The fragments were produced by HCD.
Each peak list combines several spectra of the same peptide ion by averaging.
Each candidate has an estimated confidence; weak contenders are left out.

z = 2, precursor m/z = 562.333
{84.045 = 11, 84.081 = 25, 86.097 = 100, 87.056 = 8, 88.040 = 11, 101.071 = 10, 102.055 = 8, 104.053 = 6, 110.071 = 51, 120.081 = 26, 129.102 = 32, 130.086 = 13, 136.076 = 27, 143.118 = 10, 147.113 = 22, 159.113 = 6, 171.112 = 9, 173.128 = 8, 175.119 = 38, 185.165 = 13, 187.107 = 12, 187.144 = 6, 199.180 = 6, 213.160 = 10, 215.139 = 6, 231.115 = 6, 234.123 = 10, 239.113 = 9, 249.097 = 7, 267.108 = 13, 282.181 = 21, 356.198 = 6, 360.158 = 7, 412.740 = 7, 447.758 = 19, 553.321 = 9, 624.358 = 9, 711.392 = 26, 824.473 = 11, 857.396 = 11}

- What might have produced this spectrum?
  1. VSLLSAHIQR [confident, 99%]

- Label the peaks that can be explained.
  y1 at 175.119, y4 at 553.321, y5 at 624.358, y6 at 711.392, y6^2+ at 356.198, y7 at 824.473, y7^2+ at 412.740, b2 at 187.107, b3-H2O at 282.181, a2 at 159.113, immonium Q-NH3 at 84.045, immonium L/I at 86.097, immonium Q at 101.071, immonium H at 110.071

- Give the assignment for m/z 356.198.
  The peak at m/z 356.198 is y6^2+: the last 6 residues (SAHIQR), charge 2+.

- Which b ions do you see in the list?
  b2.